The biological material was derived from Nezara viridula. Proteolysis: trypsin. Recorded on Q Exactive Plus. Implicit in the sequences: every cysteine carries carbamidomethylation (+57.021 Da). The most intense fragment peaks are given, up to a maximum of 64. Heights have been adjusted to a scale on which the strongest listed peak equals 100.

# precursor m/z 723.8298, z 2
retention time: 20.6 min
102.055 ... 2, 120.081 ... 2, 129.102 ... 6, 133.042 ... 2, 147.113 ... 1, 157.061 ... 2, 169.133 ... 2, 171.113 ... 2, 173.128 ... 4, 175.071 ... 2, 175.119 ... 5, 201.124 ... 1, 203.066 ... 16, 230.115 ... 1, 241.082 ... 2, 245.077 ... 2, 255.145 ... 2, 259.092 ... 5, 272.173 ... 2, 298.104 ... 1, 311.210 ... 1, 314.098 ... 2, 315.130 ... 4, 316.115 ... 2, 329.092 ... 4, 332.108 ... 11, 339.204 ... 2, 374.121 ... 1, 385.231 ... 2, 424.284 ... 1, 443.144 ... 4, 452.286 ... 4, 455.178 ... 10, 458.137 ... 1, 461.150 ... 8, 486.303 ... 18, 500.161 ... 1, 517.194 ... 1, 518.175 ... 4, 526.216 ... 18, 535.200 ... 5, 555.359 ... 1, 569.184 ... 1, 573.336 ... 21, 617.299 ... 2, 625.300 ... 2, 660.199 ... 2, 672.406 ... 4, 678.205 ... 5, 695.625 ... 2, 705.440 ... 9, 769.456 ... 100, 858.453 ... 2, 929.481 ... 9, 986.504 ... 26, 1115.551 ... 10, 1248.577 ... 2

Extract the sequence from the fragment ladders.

The neutral mass calculated from the precursor m/z 723.8298 and charge 2+ is 1445.645 Da.

Take water plus a proton (19.018) as the start and read the y series from the C-terminus:
y1 175.119: +156.101 = R
y 486.303: +311.184 = a gap of unknown composition
y 573.336: +87.033 = S
y 672.406: +99.070 = V
y 769.456: +97.050 = P
y 929.481: +160.025 = C(+57.02)
y 986.504: +57.023 = G
y 1115.551: +129.047 = E
The whole peptide (MH+) lies 331.10 above the last y ion, matching a gap of unknown composition

Stepping through the b ions from the N-terminus, beginning from a proton (1.007):
b2 203.066: +202.059 = a gap that fits A + M, or D + S (order open)
b3 332.108: +129.042 = E
b4 461.150: +129.042 = E
b5 518.175: +57.025 = G
b6 678.205: +160.030 = C(+57.02)

Reading, N- to C-terminus: [202.059 Da]EEGCPVS[311.184 Da]R (unresolved stretches are given as masses).

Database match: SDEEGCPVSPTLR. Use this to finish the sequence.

202.059 Da is SD, whose residues add up to 202.059.
311.184 Da is PTL, whose residues add up to 311.185.
The peptide's calculated mass is 1445.646 Da.

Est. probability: 99%
Fragment ions: 102.055 (Imm-E) | 133.042 (Imm-C(cam)) | 175.071 (a2) | 175.119 (y1) | 203.066 (b2) | 241.082 (int. EE-H2O) | 245.077 (int. DE) | 259.092 (int. EE) | 298.104 (int. EEG-H2O) | 314.098 (b3-H2O) | 316.115 (int. EEG) | 332.108 (b3) | 374.121 (int. DEE) | 385.231 (y7++) | 443.144 (b4-H2O) | 461.150 (b4) | 486.303 (y4) | 500.161 (b5-H2O) | 518.175 (b5) | 573.336 (y5) | 660.199 (b6-H2O) | 672.406 (y6) | 678.205 (b6) | 769.456 (y7) | 929.481 (y8) | 986.504 (y9) | 1115.551 (y10)